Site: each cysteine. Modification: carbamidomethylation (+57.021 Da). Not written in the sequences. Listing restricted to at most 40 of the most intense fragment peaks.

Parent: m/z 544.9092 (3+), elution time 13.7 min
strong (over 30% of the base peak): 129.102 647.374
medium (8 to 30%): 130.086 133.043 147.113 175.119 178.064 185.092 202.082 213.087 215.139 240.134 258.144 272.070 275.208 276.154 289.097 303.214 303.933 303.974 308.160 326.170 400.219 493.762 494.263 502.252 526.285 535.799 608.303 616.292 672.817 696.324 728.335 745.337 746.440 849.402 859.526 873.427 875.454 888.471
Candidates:
* CQEGGDIKENPEEK (99%)
Molecular formula: C65H105N19O28S
Precursor error: -2.4 ppm
Matched intensity: 43%
Cleavages seen: 9 of 13
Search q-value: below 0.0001
Residues the ladder does not order: C1-Q2, G4-D6, P11-E12
Fragment assignments: 129.102 [y1-H2O], 130.086 [y1-NH3], 133.043 [a1], 147.113 [y1], 258.144 [y2-H2O], 272.070 [b2-NH3], 276.154 [y2], 289.097 [b2], 493.762 [y8²⁺], 502.252 [y4], 608.303 [y11²⁺], 616.292 [y5], 672.817 [y12²⁺], 728.335 [y13-NH3²⁺], 745.337 [y6], 873.427 [y7]

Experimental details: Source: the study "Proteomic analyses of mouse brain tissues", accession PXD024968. The biological material was derived from Mus musculus. The protease here was trypsin. Mass spectrometer: Q Exactive HF. Fragmentation method: HCD.